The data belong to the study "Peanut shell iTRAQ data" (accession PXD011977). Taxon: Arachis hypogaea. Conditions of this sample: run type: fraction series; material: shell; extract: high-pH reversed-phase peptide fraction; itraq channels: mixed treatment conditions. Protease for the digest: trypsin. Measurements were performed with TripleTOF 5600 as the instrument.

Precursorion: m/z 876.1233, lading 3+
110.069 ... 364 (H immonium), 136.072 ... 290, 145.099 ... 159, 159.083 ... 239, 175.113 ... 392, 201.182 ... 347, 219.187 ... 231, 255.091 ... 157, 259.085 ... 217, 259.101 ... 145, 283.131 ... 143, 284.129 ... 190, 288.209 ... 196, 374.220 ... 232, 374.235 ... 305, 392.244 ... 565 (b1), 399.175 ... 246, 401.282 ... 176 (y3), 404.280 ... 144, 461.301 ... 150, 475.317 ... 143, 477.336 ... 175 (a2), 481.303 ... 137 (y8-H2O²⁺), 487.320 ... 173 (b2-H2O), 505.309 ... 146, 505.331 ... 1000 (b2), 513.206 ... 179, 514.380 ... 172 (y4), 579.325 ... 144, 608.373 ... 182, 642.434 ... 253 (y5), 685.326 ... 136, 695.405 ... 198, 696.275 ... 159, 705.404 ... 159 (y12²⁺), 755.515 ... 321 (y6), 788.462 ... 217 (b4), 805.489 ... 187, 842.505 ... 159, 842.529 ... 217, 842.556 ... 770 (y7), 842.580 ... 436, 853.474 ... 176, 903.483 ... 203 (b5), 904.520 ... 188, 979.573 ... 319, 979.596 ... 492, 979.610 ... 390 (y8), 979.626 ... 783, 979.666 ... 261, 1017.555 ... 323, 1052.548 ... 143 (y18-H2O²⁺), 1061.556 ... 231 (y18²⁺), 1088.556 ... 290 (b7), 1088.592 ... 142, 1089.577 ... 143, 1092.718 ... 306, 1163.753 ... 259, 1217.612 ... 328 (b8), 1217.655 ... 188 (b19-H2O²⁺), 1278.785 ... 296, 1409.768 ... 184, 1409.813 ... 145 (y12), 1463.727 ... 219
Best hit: (itraq8)-SLPWDNAEMDAIHSLQLILR (very strong, 99%)
Modified residues: an iTRAQ 8-plex tag on the N-terminus | Molecular formula: C110[13C]7H188N31[15N]O34S | Theoretical neutral mass: 2625.3892 Da | Share of listed intensity explained: 39% | Bond coverage: 12 of 19 | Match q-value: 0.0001 | Protein match: Phytochrome (phyB, A0A109NWZ2) | Residues: 589-608 | Species: Arachis hypogaea | Observed mass: 2625.348 Da